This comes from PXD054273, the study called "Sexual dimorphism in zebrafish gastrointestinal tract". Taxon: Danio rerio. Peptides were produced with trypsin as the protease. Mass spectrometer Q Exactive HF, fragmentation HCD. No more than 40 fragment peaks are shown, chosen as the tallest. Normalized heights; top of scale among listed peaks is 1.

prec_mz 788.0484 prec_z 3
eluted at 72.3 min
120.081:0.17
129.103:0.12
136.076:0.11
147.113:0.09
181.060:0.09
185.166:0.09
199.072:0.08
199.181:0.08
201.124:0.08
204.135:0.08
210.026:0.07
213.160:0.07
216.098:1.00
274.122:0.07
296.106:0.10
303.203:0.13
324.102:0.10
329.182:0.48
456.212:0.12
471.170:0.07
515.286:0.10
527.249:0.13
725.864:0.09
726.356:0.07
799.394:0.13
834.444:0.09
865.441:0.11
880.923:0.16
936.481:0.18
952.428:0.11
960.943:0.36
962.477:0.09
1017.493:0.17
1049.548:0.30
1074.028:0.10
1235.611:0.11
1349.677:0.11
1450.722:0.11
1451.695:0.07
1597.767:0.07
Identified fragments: y1 +K (147.113), y2 +G (204.135), y3 +V (303.203), y5 +PD (515.286), y7 +YR (834.444), y9 +SQ (1049.548), y10 +W (1235.611), y11 +N (1349.677), y12 +T (1450.722), y12^2+ (725.864), y13 +F (1597.767), y13^2+ (799.394), y14^2+ +Y (880.923), y15^2+ +C[+57.0215] (960.943), y16^2+ +I (1017.493), y17^2+ +L (1074.028), b2 +SQ (216.098), b3 +L (329.182), y1-18 (129.103), y15-17^2+ (952.428), b2-17 (199.072), internal IC[+57.0215] (274.122), internal C[+57.0215]Y-28 (296.106), internal C[+57.0215]Y (324.102), internal C[+57.0215]YF (471.170), immonium F (120.081), immonium Y (136.076)
Candidate: SQLIC[+57.0215]YFTNWSQYRPDVGK
Confidence: confident
Other contenders: none
Modifications: carbamidomethylation on C5
Calculated monoisotopic mass: 2361.1212 Da
Mass error: +0.9 ppm
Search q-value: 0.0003
Protein: Chitinase, acidic.5 isoform X1 (chia.5, A0AC58IIG8)
Location: 21-39
Taxon: Danio rerio
Order not fixed by the main ion series: S1-Q2, S11-Q12, Y13-R14, P15-D16